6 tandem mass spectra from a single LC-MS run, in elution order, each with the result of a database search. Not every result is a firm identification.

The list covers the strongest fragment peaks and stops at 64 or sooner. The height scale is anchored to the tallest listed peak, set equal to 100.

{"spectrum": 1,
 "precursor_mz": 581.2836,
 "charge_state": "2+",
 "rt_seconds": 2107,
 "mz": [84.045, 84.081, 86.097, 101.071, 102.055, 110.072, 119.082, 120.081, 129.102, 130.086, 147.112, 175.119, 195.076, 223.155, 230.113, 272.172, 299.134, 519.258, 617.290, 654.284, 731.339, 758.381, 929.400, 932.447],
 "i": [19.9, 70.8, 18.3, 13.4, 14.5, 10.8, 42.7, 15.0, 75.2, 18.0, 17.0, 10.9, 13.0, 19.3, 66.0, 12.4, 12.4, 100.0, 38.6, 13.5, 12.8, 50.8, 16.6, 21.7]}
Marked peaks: 147.11 y1; 519.26 y5; 758.38 y8; 932.45 y10; 230.11 b2; 129.10 y1-H2O; 130.09 y1-NH3; 299.13 b3-H2O; 84.05 Imm-Q-NH3; 84.08 Imm-K-NH3; 101.07 Imm-Q
Candidates:
1. TQSSPAAPGSMK (confidence 90%)
Molecular formula: C47H80N14O18S
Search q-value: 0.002
Protein: Histone deacetylase 5 (Hdac5, Q9Z2V6)
Position in protein: 648-659
Species: Mus musculus

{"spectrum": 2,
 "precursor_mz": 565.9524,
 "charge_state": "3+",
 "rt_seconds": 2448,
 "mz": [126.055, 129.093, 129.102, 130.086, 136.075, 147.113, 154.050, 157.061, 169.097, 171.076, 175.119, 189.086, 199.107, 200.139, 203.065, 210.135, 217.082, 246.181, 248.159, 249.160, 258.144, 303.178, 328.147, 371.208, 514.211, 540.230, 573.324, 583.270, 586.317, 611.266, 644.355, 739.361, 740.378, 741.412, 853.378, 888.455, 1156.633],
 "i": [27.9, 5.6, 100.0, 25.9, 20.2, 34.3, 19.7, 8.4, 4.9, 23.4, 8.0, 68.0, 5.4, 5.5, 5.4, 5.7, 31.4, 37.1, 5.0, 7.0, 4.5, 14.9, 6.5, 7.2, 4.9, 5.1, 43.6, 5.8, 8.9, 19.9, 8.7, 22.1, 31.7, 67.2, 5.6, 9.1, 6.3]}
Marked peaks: 147.11 y1; 246.18 y2; 573.32 y5; 644.36 y6; 741.41 y7; 371.21 y7^2; 1156.63 y11; 740.38 y14^2; 217.08 b2; 540.23 b5; 129.10 y1-H2O; 130.09 y1-NH3; 189.09 a2; 169.10 int(PA); 199.11 int(PT); 200.14 int(AK); 514.21 int(PESEA); 611.27 int(PPESEA)
Candidates:
1. SEPPESEAKPAPTEVK (confidence 90%)
Molecular formula: C73H118N18O28
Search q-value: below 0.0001
Protein: Neural cell adhesion molecule 1 (Ncam1, P13595)
Position in protein: 1084-1099
Species: Mus musculus

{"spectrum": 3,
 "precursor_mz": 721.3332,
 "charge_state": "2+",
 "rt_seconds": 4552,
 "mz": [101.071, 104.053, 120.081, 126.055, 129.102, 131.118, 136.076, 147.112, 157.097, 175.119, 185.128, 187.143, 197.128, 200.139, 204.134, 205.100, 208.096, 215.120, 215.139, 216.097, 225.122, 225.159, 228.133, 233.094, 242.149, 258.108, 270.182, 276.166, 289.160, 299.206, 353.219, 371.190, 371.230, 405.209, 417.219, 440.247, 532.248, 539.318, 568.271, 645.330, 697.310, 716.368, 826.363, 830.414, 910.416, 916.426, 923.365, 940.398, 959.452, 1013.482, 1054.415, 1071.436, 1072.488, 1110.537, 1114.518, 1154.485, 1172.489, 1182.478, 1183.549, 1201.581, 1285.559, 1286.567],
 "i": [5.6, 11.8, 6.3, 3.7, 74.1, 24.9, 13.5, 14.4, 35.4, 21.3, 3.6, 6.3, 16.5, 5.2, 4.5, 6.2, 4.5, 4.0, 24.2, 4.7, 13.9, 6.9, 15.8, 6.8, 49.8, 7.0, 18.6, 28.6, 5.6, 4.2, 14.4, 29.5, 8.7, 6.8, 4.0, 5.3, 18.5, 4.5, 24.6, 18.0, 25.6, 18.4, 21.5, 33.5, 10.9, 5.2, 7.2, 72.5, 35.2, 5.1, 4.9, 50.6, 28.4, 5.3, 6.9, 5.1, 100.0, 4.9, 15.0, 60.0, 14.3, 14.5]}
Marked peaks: 175.12 y1; 276.17 y2; 405.21 y3; 568.27 y4; 697.31 y5; 826.36 y6; 940.40 y7; 1071.44 y8; 1172.49 y9; 1285.56 y10; 157.10 b2; 270.18 b3; 371.23 b4; 923.37 y7-NH3; 1054.42 y8-NH3; 1154.49 y9-H2O; 353.22 b4-H2O; 129.10 a2; 187.14 int(IT-CO); 197.13 int(IT-H2O); 205.10 int(TM-CO); 215.14 int(IT); 233.09 int(TM); 104.05 Imm-M; 136.08 Imm-Y; 1286.57 y10 iso1
Candidates:
1. GVITMNEEYETR (confidence 99%)
Molecular formula: C60H96N16O23S
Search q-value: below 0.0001
Protein: Phosphatidylglycerophosphatase and protein-tyrosine phosphatase 1 (Ptpmt1, Q66GT5)
Position in protein: 67-78
Species: Mus musculus

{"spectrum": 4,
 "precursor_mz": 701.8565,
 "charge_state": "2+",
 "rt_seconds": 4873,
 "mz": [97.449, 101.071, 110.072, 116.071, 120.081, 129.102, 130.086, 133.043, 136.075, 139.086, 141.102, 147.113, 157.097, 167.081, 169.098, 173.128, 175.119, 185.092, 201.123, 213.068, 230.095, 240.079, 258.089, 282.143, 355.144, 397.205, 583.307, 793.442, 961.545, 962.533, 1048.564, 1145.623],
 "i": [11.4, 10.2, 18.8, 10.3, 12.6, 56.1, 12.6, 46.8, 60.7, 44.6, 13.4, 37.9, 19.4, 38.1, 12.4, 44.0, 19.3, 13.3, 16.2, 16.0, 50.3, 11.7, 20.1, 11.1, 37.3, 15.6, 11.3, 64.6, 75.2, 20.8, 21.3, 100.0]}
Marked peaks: 147.11 y1; 397.21 y3; 583.31 y5; 793.44 y7; 961.55 y9; 1048.56 y10; 1145.62 y11; 258.09 b2; 355.14 b3; 129.10 y1-H2O; 130.09 y1-NH3; 240.08 b2-H2O; 133.04 a1; 230.10 a2; 141.10 int(PA-CO); 157.10 int(PS-CO); 167.08 int(PS-H2O); 169.10 int(PA); 173.13 int(LS-CO); 185.09 int(PS); 201.12 int(LS); 282.14 int(PPS); 136.08 Imm-Y
Candidates:
1. C[+57.0215]PPSPAPLSVSYK (confidence 99%)
Molecular formula: C63H99N15O19S
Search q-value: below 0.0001
Protein: Bridge-like lipid transfer protein family member 3B (Bltp3b, A2RSJ4)
Position in protein: 1089-1101
Species: Mus musculus

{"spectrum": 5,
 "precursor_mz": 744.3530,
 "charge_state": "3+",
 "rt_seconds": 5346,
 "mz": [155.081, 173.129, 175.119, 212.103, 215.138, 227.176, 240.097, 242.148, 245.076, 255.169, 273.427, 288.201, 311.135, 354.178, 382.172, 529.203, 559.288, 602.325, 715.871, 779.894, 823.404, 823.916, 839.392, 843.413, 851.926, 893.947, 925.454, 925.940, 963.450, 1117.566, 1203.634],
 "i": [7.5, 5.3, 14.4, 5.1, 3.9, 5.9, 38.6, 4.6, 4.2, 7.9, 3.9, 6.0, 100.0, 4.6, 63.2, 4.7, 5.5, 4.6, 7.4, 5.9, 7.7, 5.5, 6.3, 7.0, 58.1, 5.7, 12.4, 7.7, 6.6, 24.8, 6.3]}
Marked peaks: 175.12 y1; 715.87 y13^2; 779.89 y14^2; 823.40 y15^2; 851.93 y16^2; 925.45 y17^2; 240.10 b2; 311.14 b3; 382.17 b4; 529.20 b5; 843.41 y16-NH3^2; 212.10 a2; 354.18 a4
Candidates:
1. [-17.0265]-QQAAM[+15.9949]GSQGNLSAEVEQATRR (confidence 90%)
Molecular formula: C88H147N31O35S
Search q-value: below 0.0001
Protein: V-type proton ATPase subunit G 2 (Atp6v1g2, Q9WTT4)
Position in protein: 59-79
Species: Mus musculus

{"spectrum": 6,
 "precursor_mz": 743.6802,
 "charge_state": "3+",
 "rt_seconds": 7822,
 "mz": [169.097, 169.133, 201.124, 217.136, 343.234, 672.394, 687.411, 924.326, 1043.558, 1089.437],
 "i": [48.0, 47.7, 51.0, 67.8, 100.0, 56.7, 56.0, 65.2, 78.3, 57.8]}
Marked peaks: 343.23 y3; 672.39 y6; 1043.56 y9; 924.33 b7
Candidates:
1. M[+15.9949]VQQC[+57.0215]C[+57.0215]TYVEEITDLPVK (confidence 60%)

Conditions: The sample was prepared from Mus musculus. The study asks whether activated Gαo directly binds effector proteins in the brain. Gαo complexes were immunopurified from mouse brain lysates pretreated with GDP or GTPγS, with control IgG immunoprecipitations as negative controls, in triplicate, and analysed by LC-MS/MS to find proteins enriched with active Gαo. Experimental condition: material: whole brain lysate immunoprecipitate; treatment: control IgG IP; extract: gel plug in-gel tryptic digest. Digestion: trypsin. The instrument used was Q Exactive Plus.